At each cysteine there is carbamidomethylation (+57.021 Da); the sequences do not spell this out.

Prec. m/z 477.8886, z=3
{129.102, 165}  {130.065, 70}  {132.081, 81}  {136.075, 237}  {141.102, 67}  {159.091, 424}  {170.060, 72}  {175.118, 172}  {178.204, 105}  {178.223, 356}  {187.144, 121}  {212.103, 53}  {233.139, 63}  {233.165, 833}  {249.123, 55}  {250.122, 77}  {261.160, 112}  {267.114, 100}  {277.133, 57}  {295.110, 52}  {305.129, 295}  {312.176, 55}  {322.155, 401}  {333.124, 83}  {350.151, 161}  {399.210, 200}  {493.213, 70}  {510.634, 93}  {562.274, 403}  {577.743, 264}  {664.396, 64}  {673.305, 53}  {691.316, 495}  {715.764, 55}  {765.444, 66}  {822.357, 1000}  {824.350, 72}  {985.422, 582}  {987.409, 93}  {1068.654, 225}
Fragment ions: 136.075 immonium Y, 159.091 immonium W, 175.118 y1+, 233.165 a2+, 261.160 b2+, 267.114 internal YM-CO, 295.110 internal YM, 312.176 y2+, 322.155 internal WY-CO, 350.151 internal WY, 399.210 y3+, 493.213 y7++, 562.274 y4+, 577.743 y8-NH3++, 673.305 y5-H2O+, 691.316 y5+, 822.357 y6+, 985.422 y7+
Suggested sequence: FIWYMEYSHR
Match probability: 0.99
PTMs: none | Precursor error: -0.1 ppm | Share of listed intensity explained: 70% | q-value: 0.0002 | Source protein: Heme A synthase COX15 (COX15, Q7KZN9) | Measured neutral mass: 1430.644 Da | Stretches of unproven order: F1-I2

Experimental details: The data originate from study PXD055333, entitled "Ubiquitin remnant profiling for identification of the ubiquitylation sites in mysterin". Organism: Homo sapiens. Experimental condition: strain: HEK293T; material: cells; genotype: mysterin RING finger mutant (H4014N) overexpression; extract: K-ε-GG ubiquitin remnant peptide enrichment. Protease: trypsin. Spectra were acquired by HCD fragmentation; the instrument was Orbitrap Fusion Lumos.